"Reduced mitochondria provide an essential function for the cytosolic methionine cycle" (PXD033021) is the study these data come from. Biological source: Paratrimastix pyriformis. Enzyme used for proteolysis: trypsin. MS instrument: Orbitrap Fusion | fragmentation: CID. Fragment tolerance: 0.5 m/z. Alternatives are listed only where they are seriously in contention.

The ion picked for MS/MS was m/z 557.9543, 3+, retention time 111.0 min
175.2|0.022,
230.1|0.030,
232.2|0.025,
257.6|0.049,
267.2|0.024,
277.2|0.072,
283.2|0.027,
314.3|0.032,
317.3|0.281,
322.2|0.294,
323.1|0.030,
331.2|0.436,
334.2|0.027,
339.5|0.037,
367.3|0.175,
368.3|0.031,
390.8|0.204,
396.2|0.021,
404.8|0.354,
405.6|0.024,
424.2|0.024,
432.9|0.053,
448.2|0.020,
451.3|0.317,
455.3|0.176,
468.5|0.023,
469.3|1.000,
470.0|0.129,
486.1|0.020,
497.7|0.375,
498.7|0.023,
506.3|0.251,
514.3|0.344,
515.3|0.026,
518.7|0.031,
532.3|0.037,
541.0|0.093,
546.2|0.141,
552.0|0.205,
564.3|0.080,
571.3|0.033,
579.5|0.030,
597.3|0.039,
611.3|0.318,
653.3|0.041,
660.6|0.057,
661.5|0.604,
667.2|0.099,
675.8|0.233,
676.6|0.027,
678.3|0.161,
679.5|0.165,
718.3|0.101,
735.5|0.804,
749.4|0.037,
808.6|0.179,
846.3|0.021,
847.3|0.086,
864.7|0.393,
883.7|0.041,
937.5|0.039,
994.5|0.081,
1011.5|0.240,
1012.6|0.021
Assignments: 175.2 y1 +R; 322.2 y2 +F; 451.3 y3 +E; 564.3 y4 +L; 678.3 y5 +N; 735.5 y6 +G; 864.7 y7 +E; 432.9 y7^2+; 1011.5 y8 +F; 506.3 y8^2+; 653.3 y10^2+ +FF; 367.3 b1 +(tmt)-H; 514.3 b2 +F; 661.5 b3 +F; 331.2 b3^2+; 808.6 b4 +F; 404.8 b4^2+; 937.5 b5 +E; 469.3 b5^2+; 994.5 b6 +G; 497.7 b6^2+; 611.3 b8^2+ +NL; 675.8 b9^2+ +E; 749.4 b10^2+ +F; 552.0 p-H2O^3+; 515.3 b2 13C; 1012.6 y8 13C
Assignment: (tmt)-HFFFEGNLEFR 99%
Chemical formula: C78[13C]4H111N18[15N]O19; Mass error: +0.2 ppm; Intensity explained: 75%; Bonds covered: 10 of 10; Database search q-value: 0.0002; Order not fixed by the main ion series: none